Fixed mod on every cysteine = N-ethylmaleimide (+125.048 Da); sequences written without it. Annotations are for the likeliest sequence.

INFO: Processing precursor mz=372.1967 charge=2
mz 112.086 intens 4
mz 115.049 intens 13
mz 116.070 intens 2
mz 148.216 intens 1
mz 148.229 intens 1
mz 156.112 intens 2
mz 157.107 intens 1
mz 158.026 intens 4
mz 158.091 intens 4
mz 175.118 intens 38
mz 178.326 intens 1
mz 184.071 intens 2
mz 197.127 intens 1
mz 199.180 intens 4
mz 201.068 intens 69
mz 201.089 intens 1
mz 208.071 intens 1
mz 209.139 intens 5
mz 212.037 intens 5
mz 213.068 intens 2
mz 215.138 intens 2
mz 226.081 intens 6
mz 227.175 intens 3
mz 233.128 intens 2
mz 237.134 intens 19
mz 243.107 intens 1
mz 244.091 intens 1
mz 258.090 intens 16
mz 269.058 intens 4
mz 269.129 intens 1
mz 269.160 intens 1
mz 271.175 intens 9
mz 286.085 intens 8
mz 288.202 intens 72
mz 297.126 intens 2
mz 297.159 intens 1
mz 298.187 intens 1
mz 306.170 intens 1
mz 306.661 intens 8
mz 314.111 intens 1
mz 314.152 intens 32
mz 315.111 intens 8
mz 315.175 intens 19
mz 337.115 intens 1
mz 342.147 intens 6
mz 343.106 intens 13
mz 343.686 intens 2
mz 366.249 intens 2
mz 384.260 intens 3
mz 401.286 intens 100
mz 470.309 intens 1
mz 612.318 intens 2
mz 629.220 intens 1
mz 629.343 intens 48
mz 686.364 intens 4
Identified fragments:
ion	m/z
immonium R-17	112.086
b2	115.049
y1-18	157.107
y1-17	158.091
y1	175.118
int(LL-28)	199.180
int(LL)	227.175
y2-17	271.175
int(GMD[Dehydrated])	286.085
y2	288.202
y5-18^2	306.170
y5-17^2	306.661
a4	315.111
y5^2	315.175
int(MD[Dehydrated]L)	342.147
b4	343.106
y6^2	343.686
y3-17	384.260
y3	401.286
y5-17	612.318
y5	629.343
y6	686.364
Suggested sequence: GGMD[Dehydrated]LLR
Reliability: 90%
PTMs: dehydration on D4
Elemental formula: C31H54N10O9S
Explained intensity: 66%
Bonds covered: 5 of 6
Protein's organism: Rhodotorula toruloides
Neutral mass: 742.379 Da
Order not fixed by the main ion series: M3-D4

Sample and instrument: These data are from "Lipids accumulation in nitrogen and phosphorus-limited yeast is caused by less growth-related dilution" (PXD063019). Organisms in this study: Yarrowia lipolytica and Rhodotorula toruloides. The sample: strain: IFO0880; material: cells; method: label-free data-dependent acquisition, Orbitrap Fusion Lumos. The proteins had been digested by trypsin. Peptide fragmentation: HCD.